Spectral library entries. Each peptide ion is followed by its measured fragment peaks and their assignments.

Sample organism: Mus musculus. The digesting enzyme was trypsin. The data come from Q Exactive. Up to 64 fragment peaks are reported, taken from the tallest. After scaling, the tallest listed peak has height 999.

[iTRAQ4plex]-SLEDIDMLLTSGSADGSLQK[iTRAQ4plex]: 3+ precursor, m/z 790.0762
104.053 90 imm. M
110.071 130
120.081 84
130.065 70
132.081 33
136.076 64
145.109 103 cleaved tag
159.092 448
171.077 52
175.119 75
183.149 36
185.165 40
187.087 33
201.123 37 internal-SL
215.139 39 internal-LT
228.182 33
229.118 56 internal-DI
230.113 41
232.141 42 b1
260.087 33 internal-DGS
272.176 49
274.152 83
280.178 205
291.215 326 y1
345.225 55 b2
373.221 174
378.246 34
401.263 56 y2-H2O
402.246 111 y2-NH3
407.205 93
419.273 122 y2
455.242 40
458.309 35
463.207 46
474.268 89 b3
486.305 164
532.358 95 y3
566.274 36
584.284 55
589.296 329 b4
614.364 114
619.391 50 y4
657.288 68
676.412 214 y5
683.349 33
702.380 142 b5
799.396 39 b6-H2O
815.403 53
816.416 109
817.323 82
817.406 999 b6
862.478 76 y7
873.444 198
920.450 45 a7
948.447 485 b7
949.435 119
958.535 50
986.529 95
1006.528 115 y9
1061.532 170 b8
1093.562 84 y10
1116.446 234
1187.486 52
1194.608 58 y11
ID confidence: confident, 99%

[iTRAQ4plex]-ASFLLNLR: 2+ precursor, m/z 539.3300
110.072 16
112.087 22 imm. R-NH3
120.081 41 imm. F
136.076 53
145.108 128 cleaved tag
145.114 26
156.113 23
158.093 70 y1-NH3
175.119 322 y1
188.150 129 a1
200.140 47 internal-LN-CO
207.113 22 internal-SF-CO
216.146 111 b1
228.135 74 internal-LN
233.165 14 internal-FL-CO
235.108 37 internal-SF
261.160 17 internal-FL
271.177 75 y2-NH3
272.136 23
275.184 19 a2
285.168 16 b2-H2O
288.135 67
288.203 53 y2
291.215 69
303.179 68 b2
306.145 37
341.219 45 internal-LLN
348.192 67 internal-SFL
359.167 15
368.193 47
385.220 102 y3-NH3
391.235 25
392.264 15
402.246 70 y3
404.243 18
419.229 59
422.253 122 a3
432.237 50 b3-H2O
450.248 271 b3
461.276 19 internal-SFLL
481.277 24
498.304 40 y4-NH3
515.331 146 y4
521.249 19
522.231 27
530.328 61 precursor-H2O++
532.315 18
535.338 75 a4
563.332 307 b4
611.390 16 y5-NH3
628.415 169 y5
629.331 15
648.422 14 a5
663.347 14
676.417 106 b5
775.484 156 y6
790.460 90 b6
844.505 21 y7-H2O
845.494 18 y7-NH3
862.516 569 y7
903.544 22 b7
915.543 54
916.535 33
933.553 999
ID confidence: confident, 99%

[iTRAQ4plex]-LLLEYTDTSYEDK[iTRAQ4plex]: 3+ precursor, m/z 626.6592
102.055 79 imm. E
110.071 395
120.081 167
136.076 893 imm. Y
145.108 228 cleaved tag
145.113 63
159.092 62
171.076 107 internal-TS-H2O
175.119 192
189.087 60 internal-TS
199.071 79 internal-TD-H2O
217.082 108 internal-TD
223.108 167
228.052 110
230.197 57 a1
246.156 129
257.113 83
258.193 164 b1
265.118 84 internal-YT
266.150 69
273.168 160
274.152 214
291.215 999 y1
370.213 57
370.715 63
371.278 312 b2
378.246 61
386.253 95
406.242 439 y2
443.273 132
448.234 104
456.367 100 a3
461.235 101
473.283 97
484.362 390 b3
486.316 124
514.311 727
517.274 213 y3-H2O
535.285 481 y3
548.350 57
563.261 73
585.349 186
585.410 75 a4
586.362 123
613.405 944 b4
631.352 94
635.386 116
636.316 74
662.326 57
698.349 344 y4
698.432 72
748.478 60 a5
762.395 58
767.367 62 y5-H2O
776.470 250 b5
785.381 217 y5
827.476 115
841.353 129
859.508 73 b6-H2O
886.427 89 y6
912.389 138
913.391 149
992.544 106 b7
1001.454 56 y7
ID confidence: confident, 99%

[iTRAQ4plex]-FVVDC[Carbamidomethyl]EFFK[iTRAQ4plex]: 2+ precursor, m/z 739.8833
110.071 49
120.081 189 imm. F
133.043 45 imm. C(cam)
136.076 51
143.109 29
145.108 616 cleaved tag
159.092 27
175.119 54
199.072 30
219.149 51
228.182 71
246.193 41
247.144 64
258.193 33
262.085 33 internal-C[Carbamidomethyl]E-CO
264.183 265 a1
276.065 101 internal-DC[Carbamidomethyl]
284.123 24
289.211 27
290.080 138 internal-C[Carbamidomethyl]E
290.173 27
291.215 999 y1
292.178 958 b1
301.200 25
314.098 112
363.251 134 a2
375.133 65 internal-VDC[Carbamidomethyl]
390.266 32
391.246 590 b2
405.107 191 internal-DC[Carbamidomethyl]E
413.167 54
436.280 27
437.149 107 internal-C[Carbamidomethyl]EF
437.281 35
438.283 899 y2
461.238 25
462.320 95 a3
490.315 245 b3
504.175 63 internal-VDC[Carbamidomethyl]E
552.176 79 internal-DC[Carbamidomethyl]EF
585.352 596 y3
605.342 437 b4
651.245 53
674.364 67
696.385 71 y4-H2O
714.395 153 y4
730.320 26
737.378 44 a5
750.312 32
765.371 61 b5
803.406 62
856.414 25 y5-H2O
857.402 41 y5-NH3
866.423 25 a6
874.425 528 y5
894.415 147 b6
971.438 28 y6-H2O
972.429 38 y6-NH3
989.453 376 y6
1041.484 53 b7
1088.521 305 y7
1187.589 179 y8
1333.677 30
1334.657 273
ID confidence: confident, 99%